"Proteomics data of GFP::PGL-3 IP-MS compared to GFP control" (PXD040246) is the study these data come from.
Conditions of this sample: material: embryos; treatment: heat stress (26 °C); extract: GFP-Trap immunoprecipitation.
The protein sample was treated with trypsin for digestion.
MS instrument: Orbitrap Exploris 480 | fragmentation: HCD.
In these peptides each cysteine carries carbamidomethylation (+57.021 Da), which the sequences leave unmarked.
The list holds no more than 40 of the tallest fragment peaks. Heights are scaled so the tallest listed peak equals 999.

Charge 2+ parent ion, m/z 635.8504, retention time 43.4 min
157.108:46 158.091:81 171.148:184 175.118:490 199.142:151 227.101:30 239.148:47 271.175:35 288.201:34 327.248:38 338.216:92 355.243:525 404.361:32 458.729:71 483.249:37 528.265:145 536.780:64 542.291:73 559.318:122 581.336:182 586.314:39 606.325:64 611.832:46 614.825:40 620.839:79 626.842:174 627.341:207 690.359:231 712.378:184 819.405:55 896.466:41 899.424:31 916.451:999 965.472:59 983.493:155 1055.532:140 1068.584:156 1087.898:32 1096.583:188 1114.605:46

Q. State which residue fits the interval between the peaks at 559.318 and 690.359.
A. The step is 131.041; methionine (M) has residue mass 131.040 and matches it.

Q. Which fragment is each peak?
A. {"y1": 175.118, "y2": 288.201, "y5": 559.318, "y6": 690.359, "y7": 819.405, "y8": 916.451, "y8++": 458.729, "y9++": 536.780, "y10++": 586.314, "b2": 199.142, "b3": 355.243, "b5": 581.336, "b6": 712.378, "b8": 896.466, "b9": 983.493, "b10": 1096.583, "y1-H2O": 157.108, "y1-NH3": 158.091, "y2-NH3": 271.175, "y5-NH3": 542.291, "y8-NH3": 899.424, "y9-NH3": 1055.532, "y9-NH3++": 528.265, "b3-NH3": 338.216, "b9-H2O++": 483.249, "a2": 171.148, "a3": 327.248, "a10": 1068.584, "p-H2O++": 626.842, "p-NH3++": 627.341, "PE internal": 227.101}

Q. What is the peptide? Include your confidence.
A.
* VVRPEMPSSLR	very strong, 99%